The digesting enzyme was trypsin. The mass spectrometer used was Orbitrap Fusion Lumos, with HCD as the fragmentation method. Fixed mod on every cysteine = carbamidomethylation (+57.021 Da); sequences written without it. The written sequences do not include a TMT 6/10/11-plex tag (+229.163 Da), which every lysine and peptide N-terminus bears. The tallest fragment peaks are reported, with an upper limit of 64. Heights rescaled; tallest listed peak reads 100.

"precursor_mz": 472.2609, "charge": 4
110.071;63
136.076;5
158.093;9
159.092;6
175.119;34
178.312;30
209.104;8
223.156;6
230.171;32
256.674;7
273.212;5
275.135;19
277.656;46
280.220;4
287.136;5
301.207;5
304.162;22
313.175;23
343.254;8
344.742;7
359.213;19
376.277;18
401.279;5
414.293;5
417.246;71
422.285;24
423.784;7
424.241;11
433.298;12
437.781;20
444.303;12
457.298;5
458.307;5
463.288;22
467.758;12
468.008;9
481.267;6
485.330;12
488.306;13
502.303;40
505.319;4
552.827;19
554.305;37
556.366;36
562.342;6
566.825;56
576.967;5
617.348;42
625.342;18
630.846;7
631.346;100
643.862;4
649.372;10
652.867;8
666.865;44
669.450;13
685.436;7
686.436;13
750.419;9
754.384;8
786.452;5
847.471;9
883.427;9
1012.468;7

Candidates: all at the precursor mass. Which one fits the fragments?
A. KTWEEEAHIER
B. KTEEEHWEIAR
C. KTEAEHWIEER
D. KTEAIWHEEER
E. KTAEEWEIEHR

Chosen: A (KTWEEEAHIER).

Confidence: confident
Identified fragments:
- 110.071: immonium H
- 158.093: y1-NH3
- 159.092: immonium W
- 175.119: y1
- 209.104: internal AH
- 230.171: whole tag
- 277.656: y4++
- 287.136: y2-NH3
- 304.162: y2
- 313.175: y5++
- 344.742: b2++
- 417.246: y3
- 437.781: b3++
- 467.758: p-H2O++++
- 468.008: p-NH3++++
- 502.303: b4++
- 554.305: y4
- 566.825: b5++
- 625.342: y5
- 631.346: b6++
- 666.865: b7++
- 754.384: y6
- 883.427: y7
- 1012.468: y8